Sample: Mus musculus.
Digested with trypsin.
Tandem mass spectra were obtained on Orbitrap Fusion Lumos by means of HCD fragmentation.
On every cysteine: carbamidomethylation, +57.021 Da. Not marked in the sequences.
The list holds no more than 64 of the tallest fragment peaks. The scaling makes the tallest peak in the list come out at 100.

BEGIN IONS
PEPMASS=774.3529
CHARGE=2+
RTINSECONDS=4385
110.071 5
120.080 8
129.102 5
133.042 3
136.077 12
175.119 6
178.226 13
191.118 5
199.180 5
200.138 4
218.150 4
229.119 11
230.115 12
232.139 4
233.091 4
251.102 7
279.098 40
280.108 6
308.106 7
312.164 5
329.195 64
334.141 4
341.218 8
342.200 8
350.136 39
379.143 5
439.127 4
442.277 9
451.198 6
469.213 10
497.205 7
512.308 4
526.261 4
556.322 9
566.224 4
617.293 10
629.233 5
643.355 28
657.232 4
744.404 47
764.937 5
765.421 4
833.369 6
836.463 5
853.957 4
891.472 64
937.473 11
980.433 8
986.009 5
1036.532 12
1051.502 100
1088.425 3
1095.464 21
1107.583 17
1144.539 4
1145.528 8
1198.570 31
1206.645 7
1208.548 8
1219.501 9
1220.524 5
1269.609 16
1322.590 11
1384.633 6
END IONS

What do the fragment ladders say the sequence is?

The precursor ion (m/z 774.3529, charge 2+) has a neutral mass of 1546.691 Da.

The y series goes from the C-terminus, and its starting value is water plus a proton (19.018):
y1 175.119: +156.101 = R
y2 232.139: +57.020 = G
y3 329.195: +97.056 = P
y4 442.277: +113.082 = L/I
y5 556.322: +114.045 = N
y6 643.355: +87.033 = S
y7 744.404: +101.049 = T
y8 891.472: +147.068 = F
y9 1051.502: +160.030 = C(+57.02)
y10 1198.570: +147.068 = F
y11 1269.609: +71.039 = A
y12 1384.633: +115.024 = D
Remaining mass between the last y ion and MH+: 163.07 = Y

b series read N-terminus first; origin at a proton (1.007):
b2 279.098: +278.091 = possibly D + Y, or F + M, or M + M(+15.99)
b3 350.136: +71.038 = A
b4 497.205: +147.069 = F
b5 657.232: +160.027 = C(+57.02)
b(n) 1219.501: +562.269 = a stretch that the mass alone does not identify
Delta (MH+ - H2O - last b): 310.19 = a stretch that the mass alone does not identify

Matched to YDAFCFTSNLPGR, 1546.687 Da calc. The steps do not tell L from I, so the letters chosen there are not shown by the ladders.

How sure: 99%
Peak annotations: imm F 120.080; imm C(cam) 133.042; imm Y 136.077; y(1) 175.119; y(2) 232.139; a(2) 251.102; b(2) 279.098; int. FC 308.106; y(3) 329.195; int. DAF 334.141; b(3) 350.136; int. AFC 379.143; y(4) 442.277; a(4) 469.213; b(4) 497.205; y(5) 556.322; y(6) 643.355; b(5) 657.232; y(7) 744.404; y(8) 891.472; y(9) 1051.502; b(9)-H2O 1088.425; y(10) 1198.570; b(10) 1219.501; y(11) 1269.609; y(12) 1384.633